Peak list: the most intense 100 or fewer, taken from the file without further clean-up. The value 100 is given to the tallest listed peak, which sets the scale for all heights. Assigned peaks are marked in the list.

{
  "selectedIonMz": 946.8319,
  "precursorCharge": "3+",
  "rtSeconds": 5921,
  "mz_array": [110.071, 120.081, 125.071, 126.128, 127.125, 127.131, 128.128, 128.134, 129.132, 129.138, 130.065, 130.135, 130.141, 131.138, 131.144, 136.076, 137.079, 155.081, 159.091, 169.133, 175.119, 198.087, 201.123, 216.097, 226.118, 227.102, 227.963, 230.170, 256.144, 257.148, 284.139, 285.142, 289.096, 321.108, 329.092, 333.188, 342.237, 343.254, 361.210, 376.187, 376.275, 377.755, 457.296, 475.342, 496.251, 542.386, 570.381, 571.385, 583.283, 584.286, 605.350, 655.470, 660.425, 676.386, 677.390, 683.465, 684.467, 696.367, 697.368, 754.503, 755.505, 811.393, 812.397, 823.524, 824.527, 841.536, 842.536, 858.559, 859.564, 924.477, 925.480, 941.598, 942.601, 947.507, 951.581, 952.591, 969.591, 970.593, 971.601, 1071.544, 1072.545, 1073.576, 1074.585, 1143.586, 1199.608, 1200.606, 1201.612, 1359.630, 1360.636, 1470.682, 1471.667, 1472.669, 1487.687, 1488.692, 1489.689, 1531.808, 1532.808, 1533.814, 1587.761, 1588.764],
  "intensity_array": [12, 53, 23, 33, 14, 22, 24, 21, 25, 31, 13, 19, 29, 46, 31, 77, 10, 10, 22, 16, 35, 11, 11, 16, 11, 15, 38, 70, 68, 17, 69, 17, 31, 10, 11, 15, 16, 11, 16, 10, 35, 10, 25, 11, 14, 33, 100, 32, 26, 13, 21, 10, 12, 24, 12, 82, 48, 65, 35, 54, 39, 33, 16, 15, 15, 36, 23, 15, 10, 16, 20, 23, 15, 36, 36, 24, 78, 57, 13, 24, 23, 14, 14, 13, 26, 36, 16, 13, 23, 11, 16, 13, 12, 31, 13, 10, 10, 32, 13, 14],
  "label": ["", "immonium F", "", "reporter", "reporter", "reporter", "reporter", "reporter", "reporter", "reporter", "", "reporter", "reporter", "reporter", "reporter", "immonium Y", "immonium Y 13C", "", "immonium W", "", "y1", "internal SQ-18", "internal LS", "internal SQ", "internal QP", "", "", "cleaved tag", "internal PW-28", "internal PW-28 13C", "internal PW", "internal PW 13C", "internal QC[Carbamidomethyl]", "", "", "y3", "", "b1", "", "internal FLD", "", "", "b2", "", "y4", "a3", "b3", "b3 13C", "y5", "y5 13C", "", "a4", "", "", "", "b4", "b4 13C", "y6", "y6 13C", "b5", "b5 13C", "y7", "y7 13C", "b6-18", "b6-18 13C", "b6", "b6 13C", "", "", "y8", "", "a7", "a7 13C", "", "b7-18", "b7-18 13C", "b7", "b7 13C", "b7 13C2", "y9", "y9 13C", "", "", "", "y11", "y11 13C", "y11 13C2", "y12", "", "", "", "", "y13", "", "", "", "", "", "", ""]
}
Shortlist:
- [TMT6plex]-LNLIASQPWVQC[Carbamidomethyl]GAFLDLSYGTR (99%)
Modified residues: a TMT 6/10/11-plex tag on the N-terminus and carbamidomethylation on C12; Elemental formula: C126[13C]4H201N32[15N]O36S; Monoisotopic mass: 2837.4737 Da; Precursor mass error: +0.1 ppm; Explained intensity: 76%; Bond coverage: 18 of 22; Protein: Tripeptidyl-peptidase 2 (TppII, Q9V6K1); Protein positions: 675-697; Neutral mass: 2837.474 Da

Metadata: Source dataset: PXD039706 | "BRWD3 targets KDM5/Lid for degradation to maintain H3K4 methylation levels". Organism of origin: Drosophila melanogaster. The sample: material: embryos; time: 18-24 h after egg laying; extract: anti-HA immunoprecipitation; mixed conditions: BRWD3-HA IP and Oregon-R control IP, 3 replicates each. The digestion used trypsin. These are HCD spectra acquired on Orbitrap Fusion.